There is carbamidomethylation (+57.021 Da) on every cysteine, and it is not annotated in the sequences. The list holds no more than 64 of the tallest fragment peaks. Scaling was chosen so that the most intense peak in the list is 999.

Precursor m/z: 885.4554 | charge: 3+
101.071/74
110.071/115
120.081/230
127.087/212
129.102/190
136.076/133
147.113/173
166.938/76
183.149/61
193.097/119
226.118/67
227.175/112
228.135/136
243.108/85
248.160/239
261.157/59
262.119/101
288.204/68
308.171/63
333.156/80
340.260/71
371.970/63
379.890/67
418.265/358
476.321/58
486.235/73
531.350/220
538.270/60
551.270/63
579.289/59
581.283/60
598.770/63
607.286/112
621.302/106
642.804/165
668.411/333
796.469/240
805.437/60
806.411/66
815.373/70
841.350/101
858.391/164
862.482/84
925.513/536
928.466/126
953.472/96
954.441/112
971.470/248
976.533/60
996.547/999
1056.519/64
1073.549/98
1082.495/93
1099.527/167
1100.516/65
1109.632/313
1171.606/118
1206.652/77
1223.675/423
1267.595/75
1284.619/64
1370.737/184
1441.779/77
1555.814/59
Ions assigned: 147.11 (y1+); 248.16 (y2+); 418.27 (y4+); 531.35 (y5+); 668.41 (y6+); 796.47 (y7+); 925.51 (y8+); 996.55 (y9+); 1109.63 (y10+); 1223.68 (y11+); 1370.74 (y12+); 1441.78 (y13+); 1555.81 (y14+); 581.28 (b5+); 858.39 (b7+); 971.47 (b8+); 486.24 (b8++); 1099.53 (b9+); 607.29 (b10++); 1284.62 (b11+); 642.80 (b11++); 129.10 (y1-H2O+); 1206.65 (y11-NH3+); 841.35 (b7-NH3+); 953.47 (b8-H2O+); 954.44 (b8-NH3+); 1082.50 (b9-NH3+); 598.77 (b10-NH3++); 1267.60 (b11-NH3+); 228.14 (internal NL); 243.11 (internal QN); 262.12 (internal FN); 308.17 (internal HLG); 333.16 (internal NAF); 101.07 (imm Q); 110.07 (imm H); 120.08 (imm F); 136.08 (imm Y)
Best candidate: [Carbamyl]-KSNAHYNLQNAFNLAEQHLGLTK
Certainty: 99%
Runners-up: n/a
Modified residues: carbamylation on the N-terminus | Molecular formula: C116H180N36O36 | Precursor mass error: +3.1 ppm | Share of listed intensity explained: 77% | Bond coverage: 16 of 22 | Measured neutral mass: 2653.344 Da | Residues whose order the peaks leave open: K1-H5, Y6-N7, G20-L21

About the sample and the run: Species of origin: Homo sapiens. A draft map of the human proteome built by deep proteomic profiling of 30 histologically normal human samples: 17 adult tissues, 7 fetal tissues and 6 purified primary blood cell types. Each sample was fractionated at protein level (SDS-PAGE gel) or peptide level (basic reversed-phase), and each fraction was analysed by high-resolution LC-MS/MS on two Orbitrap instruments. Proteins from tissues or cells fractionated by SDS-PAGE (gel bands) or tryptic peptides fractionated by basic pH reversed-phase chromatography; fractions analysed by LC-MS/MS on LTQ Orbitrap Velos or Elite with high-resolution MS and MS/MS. Sample conditions: clinical group: histologically normal; time: adult; material: CD4+ T cells; extract: SDS-PAGE gel protein fractionation; method: gel fractionation, LTQ Orbitrap Velos; fraction: 40. Digested with trypsin. Precursors were fragmented using HCD.